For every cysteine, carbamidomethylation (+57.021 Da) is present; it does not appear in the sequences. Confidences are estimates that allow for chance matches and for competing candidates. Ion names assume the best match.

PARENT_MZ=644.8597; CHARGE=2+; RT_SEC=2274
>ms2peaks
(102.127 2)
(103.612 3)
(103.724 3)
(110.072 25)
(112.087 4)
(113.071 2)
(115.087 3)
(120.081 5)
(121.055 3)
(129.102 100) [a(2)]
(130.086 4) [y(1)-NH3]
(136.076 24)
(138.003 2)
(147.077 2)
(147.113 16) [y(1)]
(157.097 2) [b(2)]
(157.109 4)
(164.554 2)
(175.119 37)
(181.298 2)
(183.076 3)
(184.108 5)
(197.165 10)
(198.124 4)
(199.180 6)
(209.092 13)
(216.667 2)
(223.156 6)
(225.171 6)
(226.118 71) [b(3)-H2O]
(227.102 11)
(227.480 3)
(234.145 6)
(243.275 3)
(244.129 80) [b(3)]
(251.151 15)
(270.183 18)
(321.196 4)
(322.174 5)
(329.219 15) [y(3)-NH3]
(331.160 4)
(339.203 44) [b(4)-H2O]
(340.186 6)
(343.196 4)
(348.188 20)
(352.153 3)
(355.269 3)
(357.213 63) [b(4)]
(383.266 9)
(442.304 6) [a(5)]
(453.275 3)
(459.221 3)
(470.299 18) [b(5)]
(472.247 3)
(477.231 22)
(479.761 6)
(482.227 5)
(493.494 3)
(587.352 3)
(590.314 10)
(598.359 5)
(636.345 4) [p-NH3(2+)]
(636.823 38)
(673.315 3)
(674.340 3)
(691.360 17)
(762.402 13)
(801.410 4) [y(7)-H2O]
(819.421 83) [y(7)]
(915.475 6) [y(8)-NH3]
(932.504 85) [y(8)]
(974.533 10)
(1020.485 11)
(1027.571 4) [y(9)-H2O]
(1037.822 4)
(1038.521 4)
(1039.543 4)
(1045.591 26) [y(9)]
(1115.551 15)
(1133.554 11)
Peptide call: VGSIISEEQKAK
Estimated probability: 0.90
PTMs: none
Calculated mass: 1287.7034 Da
Mass error: +1.1 ppm
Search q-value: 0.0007
Taxon: Felis catus
Observed mass: 1287.705 Da
Residues the ladder does not order: V1-G2, S6-A11

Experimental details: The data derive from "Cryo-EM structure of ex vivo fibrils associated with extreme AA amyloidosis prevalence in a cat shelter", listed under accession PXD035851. Sample from Felis catus. Experimental condition: strain: domestic short hair; material: kidney; health: AA amyloidosis with renal failure; setting: animal shelter. The proteins had been digested by trypsin. How were the spectra acquired? On Q Exactive, using HCD.